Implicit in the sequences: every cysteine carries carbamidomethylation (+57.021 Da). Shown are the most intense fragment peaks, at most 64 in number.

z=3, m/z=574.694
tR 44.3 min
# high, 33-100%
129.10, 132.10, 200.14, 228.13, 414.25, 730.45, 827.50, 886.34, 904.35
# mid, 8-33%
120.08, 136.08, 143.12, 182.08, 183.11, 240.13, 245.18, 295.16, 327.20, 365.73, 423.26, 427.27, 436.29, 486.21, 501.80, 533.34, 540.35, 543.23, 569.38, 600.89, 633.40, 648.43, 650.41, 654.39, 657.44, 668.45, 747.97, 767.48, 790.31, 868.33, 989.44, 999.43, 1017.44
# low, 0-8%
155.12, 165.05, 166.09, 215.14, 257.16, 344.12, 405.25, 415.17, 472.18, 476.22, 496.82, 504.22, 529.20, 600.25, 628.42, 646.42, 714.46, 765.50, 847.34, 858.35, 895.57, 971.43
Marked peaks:
ion	m/z
y1 +Y	182.08
y2 +L	295.16
y3 +K	423.26
y5 +PI	633.40
y6 +P	730.45
y6++	365.73
y7 +P	827.50
y7++	414.25
y13++	747.97
b2 +NL	228.13
b3 +V	327.20
b6 +QKA	654.39
b7 +L	767.48
b8 +K	895.57
b9++ +P	496.82
b12++ +PPI	650.41
b13++ +K	714.46
y3-H2O	405.25
a2	200.14
int QK	257.16
int VQKA	427.27
int LKPP	436.29
int PPPIK	533.34
int PPPIKL	646.42
Y immonium	136.08
Putative IDs:
  NLVQKALKPPPIKLY, 99%
Molecular formula: C83H140N20O19
Calculated monoisotopic mass: 1721.0604 Da
Intensity explained: 46%
Source protein: X-ray repair cross-complementing protein 6 (XRCC6, P12956)
Location: 275-289
Taxon: Homo sapiens
Observed mass: 1721.060 Da

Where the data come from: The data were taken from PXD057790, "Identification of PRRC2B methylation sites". This sample is of Homo sapiens origin. Conditions of this sample: strain: HEK 293T; extract: chymotrypsin digest. The proteins were cleaved with chymotrypsin. The mass spectrometer used was Q Exactive, with HCD as the fragmentation method.